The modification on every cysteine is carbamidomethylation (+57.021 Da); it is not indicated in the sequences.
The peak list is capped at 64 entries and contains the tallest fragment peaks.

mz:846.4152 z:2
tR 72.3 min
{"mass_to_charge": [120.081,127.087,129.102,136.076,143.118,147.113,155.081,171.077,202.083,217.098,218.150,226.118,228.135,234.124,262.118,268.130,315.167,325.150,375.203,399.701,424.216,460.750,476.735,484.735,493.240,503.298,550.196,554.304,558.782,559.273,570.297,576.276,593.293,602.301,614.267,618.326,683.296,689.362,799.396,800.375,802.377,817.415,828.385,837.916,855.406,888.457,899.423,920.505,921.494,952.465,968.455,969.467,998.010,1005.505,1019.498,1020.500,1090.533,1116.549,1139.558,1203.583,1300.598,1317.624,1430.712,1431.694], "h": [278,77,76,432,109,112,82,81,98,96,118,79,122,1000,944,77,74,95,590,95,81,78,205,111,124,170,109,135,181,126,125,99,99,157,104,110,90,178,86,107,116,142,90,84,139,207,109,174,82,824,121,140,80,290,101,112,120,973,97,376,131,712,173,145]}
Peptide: NFINSPMAQADWVAK, 99%
PTMs: none
Calculated monoisotopic mass: 1690.8137 Da
Mass error: +1.3 ppm
Share of listed intensity explained: 57%
Backbone bonds with an ion: 12 of 14
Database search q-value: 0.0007
Measured neutral mass: 1690.816 Da
Order taken from the database: N1-F2, W12-V13
Peak identities:
  147.113 y1
  218.150 y2
  503.298 y4
  618.326 y5
  689.362 y6
  817.415 y7
  888.457 y8
  1019.498 y9
  1116.549 y10
  558.782 y10(2+)
  1203.583 y11
  1317.624 y12
  1430.712 y13
  262.118 b2
  375.203 b3
  576.276 b5
  129.102 y1-H2O
  593.293 y11-H2O(2+)
  1300.598 y12-NH3
  234.124 a2
  202.083 int NS
  228.135 int IN
  315.167 int INS
  120.081 Imm-F
  1020.500 y9 iso1

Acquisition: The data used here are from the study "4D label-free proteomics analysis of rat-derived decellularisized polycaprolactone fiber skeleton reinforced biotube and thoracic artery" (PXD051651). Species: Rattus norvegicus. Decellularized scaffolds trypsin-digested; peptides separated on EASY-nLC 1000 nano-UHPLC, NSI ionization, analysed label-free (4D) on Orbitrap Exploris 480. The sample: material: decellularized polycaprolactone fiber reinforced biotube. Proteolysis was carried out with trypsin. The spectra were recorded with HCD fragmentation.